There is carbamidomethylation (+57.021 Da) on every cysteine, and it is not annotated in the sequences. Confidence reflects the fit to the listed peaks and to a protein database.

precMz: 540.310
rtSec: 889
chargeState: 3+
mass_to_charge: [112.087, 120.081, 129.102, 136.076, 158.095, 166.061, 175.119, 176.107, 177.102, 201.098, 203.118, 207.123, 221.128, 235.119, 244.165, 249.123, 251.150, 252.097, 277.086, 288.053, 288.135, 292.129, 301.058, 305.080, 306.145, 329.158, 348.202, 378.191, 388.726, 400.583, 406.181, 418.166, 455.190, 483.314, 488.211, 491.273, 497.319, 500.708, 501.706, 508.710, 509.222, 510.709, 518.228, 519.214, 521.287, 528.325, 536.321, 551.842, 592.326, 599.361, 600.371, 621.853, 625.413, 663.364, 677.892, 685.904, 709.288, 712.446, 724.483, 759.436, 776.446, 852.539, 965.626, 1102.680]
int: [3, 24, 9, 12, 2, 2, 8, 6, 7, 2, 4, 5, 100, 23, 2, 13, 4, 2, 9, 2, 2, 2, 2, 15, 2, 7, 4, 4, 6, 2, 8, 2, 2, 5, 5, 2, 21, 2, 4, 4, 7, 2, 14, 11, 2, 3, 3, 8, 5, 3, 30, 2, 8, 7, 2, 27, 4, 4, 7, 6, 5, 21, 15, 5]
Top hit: TFGNPHIQVKPRPK (99%)
Molecular formula: C74H119N23O18 | Theoretical neutral mass: 1617.9103 Da | Bonds covered: 11 of 13 | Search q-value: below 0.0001 | Measured neutral mass: 1617.908 Da | Stretches of unproven order: P11-R12, P13-K14
Matched peaks: 221.13 is a2 | 600.37 is y10^2+ | 685.90 is y12^2+ | 120.08 is imm(F) | 235.12 is PH internal | 852.54 is y7 | 497.32 is y4 | 965.63 is y8 | 249.12 is b2 | 129.10 is y1-H2O | 551.84 is y9^2+ | 625.41 is y5 | 406.18 is GNPH internal | 724.48 is y6 | 759.44 is y13^2+ | 483.31 is y8^2+ | 207.12 is PH-CO internal | 1102.68 is y9 | 251.15 is HI internal | 348.20 is PHI internal | 112.09 is imm(R-NH3) | 244.17 is y2 | 306.15 is b3 | 288.14 is b3-H2O

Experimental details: The sample was obtained from Caulobacter vibrioides. Sample details: strain: NA1000 derivative; material: cells; extract: anti-FLAG co-immunoprecipitation after formaldehyde crosslinking. For digestion, trypsin was used. Acquired on Q Exactive Plus with HCD.